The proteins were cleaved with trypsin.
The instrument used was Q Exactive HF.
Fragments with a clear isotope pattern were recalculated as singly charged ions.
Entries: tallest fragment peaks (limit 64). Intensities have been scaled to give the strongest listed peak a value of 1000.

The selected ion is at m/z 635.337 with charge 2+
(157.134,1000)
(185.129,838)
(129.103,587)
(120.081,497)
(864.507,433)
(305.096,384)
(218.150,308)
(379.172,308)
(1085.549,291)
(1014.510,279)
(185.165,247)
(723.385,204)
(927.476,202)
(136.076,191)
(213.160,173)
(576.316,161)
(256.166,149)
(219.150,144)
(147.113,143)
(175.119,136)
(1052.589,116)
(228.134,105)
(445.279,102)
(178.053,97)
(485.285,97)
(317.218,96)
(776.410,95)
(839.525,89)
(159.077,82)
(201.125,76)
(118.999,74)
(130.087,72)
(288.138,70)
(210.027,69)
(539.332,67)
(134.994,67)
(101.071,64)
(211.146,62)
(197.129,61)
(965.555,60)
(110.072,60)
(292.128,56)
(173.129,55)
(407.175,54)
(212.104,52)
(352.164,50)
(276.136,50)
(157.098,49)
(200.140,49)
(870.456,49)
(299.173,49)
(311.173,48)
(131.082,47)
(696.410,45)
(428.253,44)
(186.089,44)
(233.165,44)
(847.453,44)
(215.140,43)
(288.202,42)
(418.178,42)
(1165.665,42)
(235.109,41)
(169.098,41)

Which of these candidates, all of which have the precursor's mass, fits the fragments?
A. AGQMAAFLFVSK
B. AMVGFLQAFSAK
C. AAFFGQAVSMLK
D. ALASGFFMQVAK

ALASGFFMQVAK, candidate D.

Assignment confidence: confident, 99%
Ion assignments:
101.071  immonium Q
120.081  immonium F
129.103  y1-18
130.087  y1-17
131.082  int. AS-28
147.113  y1
157.134  a2
159.077  int. AS
185.129  b2
200.140  y2-18
201.125  y2-17
218.150  y2
228.134  int. QV
256.166  b3
292.128  int. SGF
299.173  int. QVA
317.218  y3
352.164  int. GFF
407.175  int. FMQ
428.253  y4-17
445.279  y4
576.316  y5
723.385  y6
870.456  y7
927.476  y8
1014.510  y9
1085.549  y10